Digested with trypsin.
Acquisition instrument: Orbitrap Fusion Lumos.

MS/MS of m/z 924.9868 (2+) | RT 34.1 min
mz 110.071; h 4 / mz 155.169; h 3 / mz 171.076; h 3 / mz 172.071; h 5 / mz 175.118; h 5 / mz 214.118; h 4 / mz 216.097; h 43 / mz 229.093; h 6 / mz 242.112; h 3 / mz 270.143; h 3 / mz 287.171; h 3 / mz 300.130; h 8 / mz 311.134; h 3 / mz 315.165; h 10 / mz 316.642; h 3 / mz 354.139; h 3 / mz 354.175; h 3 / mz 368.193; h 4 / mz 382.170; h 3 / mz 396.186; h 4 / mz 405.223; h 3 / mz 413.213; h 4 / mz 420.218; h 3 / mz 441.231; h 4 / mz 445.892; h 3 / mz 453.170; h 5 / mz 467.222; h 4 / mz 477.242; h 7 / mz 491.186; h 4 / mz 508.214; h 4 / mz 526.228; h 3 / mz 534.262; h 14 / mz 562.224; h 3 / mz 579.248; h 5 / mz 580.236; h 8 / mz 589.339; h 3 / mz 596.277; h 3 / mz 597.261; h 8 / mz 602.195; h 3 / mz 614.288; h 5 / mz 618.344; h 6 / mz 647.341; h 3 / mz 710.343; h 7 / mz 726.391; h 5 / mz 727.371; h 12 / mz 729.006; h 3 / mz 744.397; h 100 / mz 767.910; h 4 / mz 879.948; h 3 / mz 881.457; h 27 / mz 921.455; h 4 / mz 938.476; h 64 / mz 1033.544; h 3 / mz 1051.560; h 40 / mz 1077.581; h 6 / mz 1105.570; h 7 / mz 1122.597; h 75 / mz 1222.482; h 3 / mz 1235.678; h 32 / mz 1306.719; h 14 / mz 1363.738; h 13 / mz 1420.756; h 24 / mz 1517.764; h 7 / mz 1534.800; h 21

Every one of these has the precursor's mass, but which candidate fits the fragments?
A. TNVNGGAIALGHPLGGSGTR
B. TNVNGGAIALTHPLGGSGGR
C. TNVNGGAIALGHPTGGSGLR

Choice A, TNVNGGAIALGHPLGGSGTR. For the b and y ions, the match counts are 22 for A, 15 for B and 19 for C.

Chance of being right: 99%
Assigned peaks: 175.118 -> y1; 420.218 -> y4; 477.242 -> y5; 534.262 -> y6; 647.341 -> y7; 744.397 -> y8; 881.457 -> y9; 938.476 -> y10; 1051.560 -> y11; 1122.597 -> y12; 1235.678 -> y13; 618.344 -> y13++; 1306.719 -> y14; 1363.738 -> y15; 1420.756 -> y16; 1534.800 -> y17; 767.910 -> y17++; 216.097 -> b2; 315.165 -> b3; 614.288 -> b7; 727.371 -> b8; 1105.570 -> b12; 726.391 -> y8-H2O; 921.455 -> y10-NH3; 1033.544 -> y11-H2O; 1517.764 -> y17-NH3; 526.228 -> b6-NH3; 596.277 -> b7-H2O; 597.261 -> b7-NH3; 710.343 -> b8-NH3; 287.171 -> a3; 1077.581 -> a12; 172.071 -> int. NG; 214.118 -> int. NV; 229.093 -> int. NGG; 300.130 -> int. NGGA; 405.223 -> int. LGHP; 110.071 -> immonium H